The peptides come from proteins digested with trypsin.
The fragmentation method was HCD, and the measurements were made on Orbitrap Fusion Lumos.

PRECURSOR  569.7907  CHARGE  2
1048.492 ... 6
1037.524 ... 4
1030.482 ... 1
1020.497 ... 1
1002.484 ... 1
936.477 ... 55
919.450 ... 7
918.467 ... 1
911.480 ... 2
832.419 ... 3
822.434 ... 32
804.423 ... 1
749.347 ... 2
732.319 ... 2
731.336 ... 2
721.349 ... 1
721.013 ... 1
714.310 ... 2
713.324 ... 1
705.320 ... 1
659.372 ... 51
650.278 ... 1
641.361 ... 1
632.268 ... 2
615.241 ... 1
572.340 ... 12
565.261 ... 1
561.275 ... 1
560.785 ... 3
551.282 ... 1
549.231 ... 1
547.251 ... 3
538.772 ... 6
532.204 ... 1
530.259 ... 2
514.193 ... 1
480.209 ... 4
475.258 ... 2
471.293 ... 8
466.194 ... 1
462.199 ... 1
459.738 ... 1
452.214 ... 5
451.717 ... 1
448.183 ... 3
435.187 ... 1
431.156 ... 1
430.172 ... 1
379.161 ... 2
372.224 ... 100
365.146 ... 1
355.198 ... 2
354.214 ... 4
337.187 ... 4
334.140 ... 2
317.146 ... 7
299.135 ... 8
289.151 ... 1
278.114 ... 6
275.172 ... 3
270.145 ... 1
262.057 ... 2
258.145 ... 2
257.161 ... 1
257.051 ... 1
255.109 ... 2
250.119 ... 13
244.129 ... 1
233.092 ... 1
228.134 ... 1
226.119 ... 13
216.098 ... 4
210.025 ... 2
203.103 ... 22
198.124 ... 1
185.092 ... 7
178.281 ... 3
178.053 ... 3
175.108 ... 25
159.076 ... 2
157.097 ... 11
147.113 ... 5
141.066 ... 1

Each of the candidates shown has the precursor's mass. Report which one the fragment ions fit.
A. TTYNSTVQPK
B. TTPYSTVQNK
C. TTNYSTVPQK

C, which is TTNYSTVPQK. b and y ions matched to peaks: 9 for A, 4 for B and 12 for C.

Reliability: 99%
Annotation: 147.113 = y(1) | 175.108 = a(2) | 185.092 = b(2)-H2O | 198.124 = PQ-CO internal | 203.103 = b(2) | 216.098 = TN internal | 226.119 = PQ internal | 250.119 = NY-CO internal | 257.161 = y(2)-H2O | 258.145 = y(2)-NH3 | 275.172 = y(2) | 278.114 = NY internal | 289.151 = a(3) | 299.135 = b(3)-H2O | 317.146 = b(3) | 354.214 = y(3)-H2O | 355.198 = y(3)-NH3 | 365.146 = NYS internal | 372.224 = y(3) | 379.161 = TNY internal | 452.214 = a(4) | 459.738 = y(8)-H2O^2+ | 462.199 = b(4)-H2O | 466.194 = TNYS internal | 471.293 = y(4) | 480.209 = b(4) | 549.231 = b(5)-H2O | 560.785 = parent-H2O^2+ | 561.275 = parent-NH3^2+ | 572.340 = y(5) | 641.361 = y(6)-H2O | 650.278 = b(6)-H2O | 659.372 = y(6) | 749.347 = b(7)-H2O | 804.423 = y(7)-H2O | 822.434 = y(7) | 918.467 = y(8)-H2O | 919.450 = y(8)-NH3 | 936.477 = y(8) | 1020.497 = y(9)-NH3 | 1037.524 = y(9)